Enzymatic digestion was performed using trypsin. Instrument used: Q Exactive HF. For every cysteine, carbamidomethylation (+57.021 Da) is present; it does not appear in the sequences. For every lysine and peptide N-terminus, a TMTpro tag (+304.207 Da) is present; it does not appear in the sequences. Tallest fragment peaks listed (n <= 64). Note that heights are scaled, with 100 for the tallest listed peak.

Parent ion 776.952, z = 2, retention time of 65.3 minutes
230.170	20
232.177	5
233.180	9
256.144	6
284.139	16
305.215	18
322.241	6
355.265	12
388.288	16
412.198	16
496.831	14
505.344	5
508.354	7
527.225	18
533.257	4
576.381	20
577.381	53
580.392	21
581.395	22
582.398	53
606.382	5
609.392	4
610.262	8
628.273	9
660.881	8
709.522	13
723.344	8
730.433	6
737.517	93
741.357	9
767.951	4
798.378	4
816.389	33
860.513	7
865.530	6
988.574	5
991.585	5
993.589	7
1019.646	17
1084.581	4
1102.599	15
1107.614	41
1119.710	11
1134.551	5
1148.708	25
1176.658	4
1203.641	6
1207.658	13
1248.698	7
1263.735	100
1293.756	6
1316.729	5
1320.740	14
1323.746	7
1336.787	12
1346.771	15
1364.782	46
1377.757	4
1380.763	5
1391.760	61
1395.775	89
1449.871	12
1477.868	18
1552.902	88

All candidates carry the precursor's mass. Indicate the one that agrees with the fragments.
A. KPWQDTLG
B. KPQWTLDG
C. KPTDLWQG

Final answer: A, KPWQDTLG. Ion types: b and y; matched: 7 for A, 4 for B and 3 for C.

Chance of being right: 98%
Fragment ions: 305.22 cleaved tag, 412.20 internal PWQ, 527.23 internal PWQD, 533.26 y5, 628.27 internal PWQDT, 709.52 a1, 730.43 b7-H2O^2+, 737.52 b1, 741.36 internal PWQDTL, 767.95 parent-H2O^2+, 798.38 y7-H2O, 816.39 y7, 1148.71 b4, 1263.74 b5, 1336.79 a6, 1346.77 b6-H2O, 1364.78 b6, 1449.87 a7, 1477.87 b7, 1552.90 parent